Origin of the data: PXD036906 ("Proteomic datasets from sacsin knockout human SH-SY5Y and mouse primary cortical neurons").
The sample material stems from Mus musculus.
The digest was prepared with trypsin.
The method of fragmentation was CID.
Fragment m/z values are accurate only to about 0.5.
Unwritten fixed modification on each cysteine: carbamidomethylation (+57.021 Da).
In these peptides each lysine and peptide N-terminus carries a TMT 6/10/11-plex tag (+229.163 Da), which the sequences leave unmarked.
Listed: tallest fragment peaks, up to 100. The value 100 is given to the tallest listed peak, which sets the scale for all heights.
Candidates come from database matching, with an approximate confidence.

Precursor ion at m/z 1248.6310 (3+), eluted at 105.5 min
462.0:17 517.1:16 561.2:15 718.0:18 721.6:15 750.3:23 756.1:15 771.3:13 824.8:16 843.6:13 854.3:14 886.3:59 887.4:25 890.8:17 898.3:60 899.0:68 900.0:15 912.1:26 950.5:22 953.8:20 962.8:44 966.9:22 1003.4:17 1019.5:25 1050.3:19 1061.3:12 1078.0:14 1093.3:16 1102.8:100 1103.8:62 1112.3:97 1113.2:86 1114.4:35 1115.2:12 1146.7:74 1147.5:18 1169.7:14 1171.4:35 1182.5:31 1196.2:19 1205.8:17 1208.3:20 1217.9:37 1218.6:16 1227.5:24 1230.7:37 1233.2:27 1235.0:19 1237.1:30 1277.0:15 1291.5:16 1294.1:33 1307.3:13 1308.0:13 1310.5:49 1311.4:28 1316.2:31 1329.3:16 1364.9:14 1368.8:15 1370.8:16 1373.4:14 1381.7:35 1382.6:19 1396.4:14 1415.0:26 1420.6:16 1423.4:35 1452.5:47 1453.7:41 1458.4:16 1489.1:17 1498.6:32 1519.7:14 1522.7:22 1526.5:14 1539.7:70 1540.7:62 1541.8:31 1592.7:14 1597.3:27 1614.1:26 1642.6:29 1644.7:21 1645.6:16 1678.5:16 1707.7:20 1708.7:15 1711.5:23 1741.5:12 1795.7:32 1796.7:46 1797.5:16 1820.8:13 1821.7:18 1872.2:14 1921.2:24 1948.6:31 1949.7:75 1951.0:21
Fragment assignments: 1102.8 (y21 2+), 1112.3 (y10), 1113.2 (y10 M+1), 1146.7 (y22 2+), 1539.7 (b14), 1540.7 (b14 M+1), 898.3 (y17 2+), 886.3 (y8), 1310.5 (b11), 1452.5 (b13), 962.8 (y18 2+), 1453.7 (b13 M+1), 1217.9 (y24 2+), 1381.7 (b12), 1795.7 (y17), 1182.5 (y23 2+), 1311.4 (b11 M+1), 1614.1 (y32 2+), 887.4 (y8 M+1), 1707.7 (b16), 1382.6 (b12 M+1), 1821.7 (b17 M+1), 462.0 (y4), 1003.4 (b19 2+), 1420.6 (b27-H2O 2+), 517.1 (b3), 1708.7 (b16 M+1), 561.2 (y5), 1526.5 (y14), 1592.7 (b30 2+), 1364.9 (b26 2+), 1820.8 (b17), 771.3 (y7-H2O)
ID: EGTPGLQDSPVAASPALQGPDPTSEPEPEVVVTSR, probability 0.90
Molecular formula: C158[13C]4H260N41[15N]O59 | Theoretical neutral mass: 3742.8740 Da | Matched intensity: 44% | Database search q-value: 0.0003 | Species: Mus musculus | Observed mass: 3742.871 Da | Order not fixed by the main ion series: E1-T3, P4-V11, P15-A16, P20-D21, P22-E25, P28-V30, V32-R35